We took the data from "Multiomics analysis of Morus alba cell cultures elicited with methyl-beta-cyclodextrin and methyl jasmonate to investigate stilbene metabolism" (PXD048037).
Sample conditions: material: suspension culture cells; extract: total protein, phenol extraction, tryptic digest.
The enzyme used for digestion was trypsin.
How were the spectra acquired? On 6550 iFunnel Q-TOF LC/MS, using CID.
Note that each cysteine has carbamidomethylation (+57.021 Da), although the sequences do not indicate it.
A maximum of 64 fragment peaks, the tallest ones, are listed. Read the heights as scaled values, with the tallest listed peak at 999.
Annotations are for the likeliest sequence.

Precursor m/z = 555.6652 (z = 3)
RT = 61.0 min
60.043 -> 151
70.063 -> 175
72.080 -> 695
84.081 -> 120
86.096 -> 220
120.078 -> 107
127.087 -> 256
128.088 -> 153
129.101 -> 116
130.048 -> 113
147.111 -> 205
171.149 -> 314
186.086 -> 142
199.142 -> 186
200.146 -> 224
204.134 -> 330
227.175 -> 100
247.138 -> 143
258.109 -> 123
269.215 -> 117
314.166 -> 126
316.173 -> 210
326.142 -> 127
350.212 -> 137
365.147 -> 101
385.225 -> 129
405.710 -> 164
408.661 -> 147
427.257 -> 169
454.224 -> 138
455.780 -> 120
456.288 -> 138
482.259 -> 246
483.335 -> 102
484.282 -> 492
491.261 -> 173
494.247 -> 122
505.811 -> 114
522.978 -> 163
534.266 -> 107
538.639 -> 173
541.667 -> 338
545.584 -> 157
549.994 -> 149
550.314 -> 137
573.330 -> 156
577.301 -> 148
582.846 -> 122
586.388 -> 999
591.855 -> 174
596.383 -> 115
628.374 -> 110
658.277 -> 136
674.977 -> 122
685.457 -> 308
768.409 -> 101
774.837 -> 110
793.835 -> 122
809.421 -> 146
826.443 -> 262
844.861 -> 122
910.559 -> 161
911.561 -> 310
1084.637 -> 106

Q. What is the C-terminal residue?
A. Lysine (K)

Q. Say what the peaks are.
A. y1 = 147.111; y2 = 204.134; y6 = 586.388; y7 = 685.457; y10 = 1084.637; b3 = 385.225; b4 = 484.282; b7 = 809.421; y1-H2O = 129.101; y11-NH3++ = 582.846; b2-NH3++ = 120.078; b8-NH3++ = 482.259; a4 = 456.288; p-NH3+++ = 549.994; PNN internal = 326.142; imm(P) = 70.063; imm(V) = 72.080; imm(K-NH3) = 84.081; imm(L/I) = 86.096

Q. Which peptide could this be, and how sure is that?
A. RVEVPNNK[Carbamyl]VGVLIGK
ID confidence: good, 90%
Next best: none

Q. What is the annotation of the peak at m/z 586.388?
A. m/z 586.388 represents y6, namely the last 6 residues (GVLIGK), charge 1+.